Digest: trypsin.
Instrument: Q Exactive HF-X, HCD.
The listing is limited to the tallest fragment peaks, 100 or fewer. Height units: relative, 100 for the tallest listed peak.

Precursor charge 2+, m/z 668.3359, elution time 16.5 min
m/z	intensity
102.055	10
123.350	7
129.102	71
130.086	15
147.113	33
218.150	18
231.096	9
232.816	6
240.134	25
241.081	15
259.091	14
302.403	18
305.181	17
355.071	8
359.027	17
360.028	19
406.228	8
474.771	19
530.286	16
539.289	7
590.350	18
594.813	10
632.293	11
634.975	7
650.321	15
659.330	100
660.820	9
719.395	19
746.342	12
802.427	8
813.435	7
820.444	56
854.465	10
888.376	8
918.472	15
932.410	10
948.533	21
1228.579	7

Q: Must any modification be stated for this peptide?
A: No.

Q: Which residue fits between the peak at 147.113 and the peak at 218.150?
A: The spacing of 71.037 matches alanine (A), whose residue mass is 71.037.

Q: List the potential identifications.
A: EEEKTEALTSAK
Estimated probability: 0.99
Other contenders: nothing close

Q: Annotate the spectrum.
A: 147.113 = y1 | 218.150 = y2 | 305.181 = y3 | 406.228 = y4 | 590.350 = y6 | 719.395 = y7 | 820.444 = y8 | 948.533 = y9 | 474.771 = y9^2+ | 539.289 = y10^2+ | 259.091 = b2 | 129.102 = y1-H2O | 130.086 = y1-NH3 | 802.427 = y8-H2O | 530.286 = y10-H2O^2+ | 594.813 = y11-H2O^2+ | 241.081 = b2-H2O | 102.055 = a1 | 231.096 = a2 | 659.330 = precursor-H2O^2+

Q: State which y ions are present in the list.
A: y1, y2, y3, y4, y6, y7, y8, y9 and y10.

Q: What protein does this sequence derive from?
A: Gelsolin (GSN, P06396), residues 717 to 728; number of other genes with the same peptide: 1.

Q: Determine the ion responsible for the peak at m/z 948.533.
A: At m/z 948.533 the ion is y9, which denotes the last 9 residues (KTEALTSAK), charge 1+.

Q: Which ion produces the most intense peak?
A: The peak at m/z 659.330 is the ion precursor-H2O^2+, which here means the whole peptide after loss of water.